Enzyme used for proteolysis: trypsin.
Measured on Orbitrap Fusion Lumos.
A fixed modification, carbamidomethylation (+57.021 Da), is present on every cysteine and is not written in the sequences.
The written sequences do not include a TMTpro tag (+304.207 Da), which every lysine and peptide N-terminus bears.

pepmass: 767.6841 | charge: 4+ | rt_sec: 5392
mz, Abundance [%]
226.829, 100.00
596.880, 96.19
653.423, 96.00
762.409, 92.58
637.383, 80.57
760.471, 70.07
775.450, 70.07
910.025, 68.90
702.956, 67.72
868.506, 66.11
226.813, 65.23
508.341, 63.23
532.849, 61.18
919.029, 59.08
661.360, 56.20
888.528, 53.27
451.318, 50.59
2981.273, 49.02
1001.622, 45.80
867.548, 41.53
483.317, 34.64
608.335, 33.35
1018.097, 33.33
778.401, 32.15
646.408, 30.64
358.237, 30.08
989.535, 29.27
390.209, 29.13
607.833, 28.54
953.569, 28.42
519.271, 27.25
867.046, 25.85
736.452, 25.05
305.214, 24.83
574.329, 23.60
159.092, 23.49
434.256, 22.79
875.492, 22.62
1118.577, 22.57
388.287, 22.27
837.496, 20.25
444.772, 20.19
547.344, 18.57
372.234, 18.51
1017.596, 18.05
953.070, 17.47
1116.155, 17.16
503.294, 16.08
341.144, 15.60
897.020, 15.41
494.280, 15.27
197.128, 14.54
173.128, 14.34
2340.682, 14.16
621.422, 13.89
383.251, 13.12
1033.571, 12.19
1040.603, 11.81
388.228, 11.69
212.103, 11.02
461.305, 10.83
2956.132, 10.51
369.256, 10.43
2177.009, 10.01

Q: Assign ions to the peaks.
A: y3+ (390.21) | y4+ (503.29) | y5+ (574.33) | y6+ (661.36) | y7+ (762.41) | y8+ (875.49) | y9+ (989.54) | y10+ (1118.58) | b3++ (483.32) | b4++ (532.85) | b5++ (596.88) | b6++ (653.42) | b7++ (702.96) | b8++ (760.47) | b10++ (868.51) | b11++ (919.03) | b11-H2O++ (910.03) | intact tag (305.21)

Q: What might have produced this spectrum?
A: DKIVQLVDTDTIENLTSALSQR (prob. 99%)

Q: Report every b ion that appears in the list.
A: b3, b4, b5, b6, b7, b8, b10 and b11.

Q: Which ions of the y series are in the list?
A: y3, y4, y5, y6, y7, y8, y9 and y10.